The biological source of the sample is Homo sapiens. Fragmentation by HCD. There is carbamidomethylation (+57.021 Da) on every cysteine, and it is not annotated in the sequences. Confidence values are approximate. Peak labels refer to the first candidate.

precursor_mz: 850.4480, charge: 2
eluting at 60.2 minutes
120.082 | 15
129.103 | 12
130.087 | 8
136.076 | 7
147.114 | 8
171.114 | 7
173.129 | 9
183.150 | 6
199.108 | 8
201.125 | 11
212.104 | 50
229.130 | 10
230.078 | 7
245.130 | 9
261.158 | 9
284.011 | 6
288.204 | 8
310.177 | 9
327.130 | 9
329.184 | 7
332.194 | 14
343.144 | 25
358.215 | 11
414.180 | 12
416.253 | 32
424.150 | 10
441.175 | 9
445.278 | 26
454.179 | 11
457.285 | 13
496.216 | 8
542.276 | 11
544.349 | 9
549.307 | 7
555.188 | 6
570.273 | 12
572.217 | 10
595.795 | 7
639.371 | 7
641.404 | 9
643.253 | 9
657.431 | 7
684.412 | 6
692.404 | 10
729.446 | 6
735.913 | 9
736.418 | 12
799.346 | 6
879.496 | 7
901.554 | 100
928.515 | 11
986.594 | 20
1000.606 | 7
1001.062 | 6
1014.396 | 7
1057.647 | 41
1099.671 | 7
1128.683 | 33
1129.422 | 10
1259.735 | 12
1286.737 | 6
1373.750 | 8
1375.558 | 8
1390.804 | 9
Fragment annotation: 147.114 y1 +K | 261.158 y2 +N | 332.194 y3 +A | 445.278 y4 +L | 544.349 y5 +V | 657.431 y6 +L | 901.554 y8 +PF | 1057.647 y10 +GV | 1128.683 y11 +A | 1259.735 y12 +M | 735.913 y14^2+ +PN | 230.078 b2 +ND | 327.130 b3 +P | 441.175 b4 +N | 572.217 b5 +M | 643.253 b6 +A | 799.346 b8 +GV | 129.103 y1-18 | 130.087 y1-17 | 424.150 b4-17 | 555.188 b5-17 | 212.104 int. PN | 245.130 int. PF | 343.144 int. PNM | 358.215 int. PFL | 414.180 int. PNMA | 457.285 int. VPFL | 570.273 int. PNMAGV | 641.404 int. PFLVLA | 120.082 F immonium | 736.418 y14^2+ iso1
Matches:
1) NDPNMAGVPFLVLANK (0.99)
Modified residues: none
Intensity explained: 63%
Cleavages seen: 12 of 15
Organism: Homo sapiens
Neutral mass: 1698.881 Da
Order not shown by the fragments: N1-D2, G7-V8, P9-F10